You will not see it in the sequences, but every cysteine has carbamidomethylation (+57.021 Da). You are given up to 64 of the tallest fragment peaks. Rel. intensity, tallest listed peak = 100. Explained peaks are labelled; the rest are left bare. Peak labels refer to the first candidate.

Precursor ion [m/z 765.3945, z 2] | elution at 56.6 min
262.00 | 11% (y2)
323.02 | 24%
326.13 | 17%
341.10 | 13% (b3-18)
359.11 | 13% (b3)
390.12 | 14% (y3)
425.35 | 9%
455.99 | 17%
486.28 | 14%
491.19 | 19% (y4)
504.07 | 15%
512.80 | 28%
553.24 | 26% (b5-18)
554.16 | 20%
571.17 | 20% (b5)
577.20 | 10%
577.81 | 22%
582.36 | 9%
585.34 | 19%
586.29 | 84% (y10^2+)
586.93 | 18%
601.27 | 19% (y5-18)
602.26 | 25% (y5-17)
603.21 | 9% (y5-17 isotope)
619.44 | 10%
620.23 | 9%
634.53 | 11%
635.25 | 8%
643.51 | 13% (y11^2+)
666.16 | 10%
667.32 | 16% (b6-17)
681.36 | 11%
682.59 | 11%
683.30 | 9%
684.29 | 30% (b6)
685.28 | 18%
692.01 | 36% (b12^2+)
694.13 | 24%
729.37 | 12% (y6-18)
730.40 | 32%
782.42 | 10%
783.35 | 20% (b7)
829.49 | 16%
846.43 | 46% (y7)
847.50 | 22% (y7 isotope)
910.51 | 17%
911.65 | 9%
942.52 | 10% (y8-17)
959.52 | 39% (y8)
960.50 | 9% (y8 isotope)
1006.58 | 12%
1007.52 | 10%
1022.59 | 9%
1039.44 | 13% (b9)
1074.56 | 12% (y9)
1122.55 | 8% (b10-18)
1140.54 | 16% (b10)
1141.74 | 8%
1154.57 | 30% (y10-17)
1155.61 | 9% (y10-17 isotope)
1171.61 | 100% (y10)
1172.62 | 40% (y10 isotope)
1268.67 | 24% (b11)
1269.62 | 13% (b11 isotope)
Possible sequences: {"[Acetyl]-TTNPDIVKQTKNE": 0.99}
PTMs: acetylation on the N-terminus | Monoisotopic mass: 1528.7733 Da | Intensity explained: 62% | Organism: Schizosaccharomyces pombe | Residues the ladder does not order: T1-T2, K8-Q9

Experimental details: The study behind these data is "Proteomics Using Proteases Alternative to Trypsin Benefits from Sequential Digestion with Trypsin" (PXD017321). Sample source (organism): Schizosaccharomyces pombe OY26. The instrument in this experiment was LTQ Orbitrap Elite; ions were fragmented by CID. Low-resolution MS/MS; allow 0.5 m/z on fragment masses.